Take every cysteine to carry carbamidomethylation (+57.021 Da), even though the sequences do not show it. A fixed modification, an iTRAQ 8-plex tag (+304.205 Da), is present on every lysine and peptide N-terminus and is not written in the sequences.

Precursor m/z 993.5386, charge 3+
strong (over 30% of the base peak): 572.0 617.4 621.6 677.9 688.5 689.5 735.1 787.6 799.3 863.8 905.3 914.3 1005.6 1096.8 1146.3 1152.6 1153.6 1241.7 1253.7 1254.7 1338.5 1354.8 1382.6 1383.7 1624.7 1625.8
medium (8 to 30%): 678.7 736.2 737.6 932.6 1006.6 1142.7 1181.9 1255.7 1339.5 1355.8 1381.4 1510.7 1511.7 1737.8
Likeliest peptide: KFEEVINQETFW(diox)VASEILR 0.90
Modified residues: dioxidation on W12 | Molecular formula: C122[13C]14H212N32[15N]2O40 | Monoisotopic mass: 2977.6010 Da | Precursor mass error: -2.4 ppm | Bonds covered: 12 of 18 | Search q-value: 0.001 | Protein: Rap guanine nucleotide exchange factor 2 (Rapgef2, F1M386) | Neutral mass: 2977.594 Da | Order taken from the database: F2-E4, S15-R19
Assignments: 572.0 = b4^2, 617.4 = y5, 621.6 = b5^2, 677.9 = b6^2, 688.5 = y6, 689.5 = y6 iso1, 735.1 = b7^2, 737.6 = b1, 787.6 = y7, 799.3 = b8^2, 863.8 = b9^2, 914.3 = b10^2, 1005.6 = y8, 1006.6 = y8 iso1, 1096.8 = b12^2, 1142.7 = b4, 1146.3 = b13^2, 1152.6 = y9, 1153.6 = y9 iso1, 1181.9 = b14^2, 1241.7 = b5, 1253.7 = y10, 1254.7 = y10 iso1, 1354.8 = b6, 1355.8 = b6 iso1, 1382.6 = y11, 1383.7 = y11 iso1, 1510.7 = y12, 1511.7 = y12 iso1, 1624.7 = y13, 1625.8 = y13 iso1, 1737.8 = y14

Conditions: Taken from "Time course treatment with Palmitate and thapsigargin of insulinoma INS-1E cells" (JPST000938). Material from Rattus rattus was analysed. Sample conditions: material: INS-1E insulinoma cells; strain: INS-1E. Enzymatic digestion was performed using trypsin. The instrument was LTQ Orbitrap Velos, and the fragmentation method was CID. MS2 resolution: low (0.5 m/z tolerance).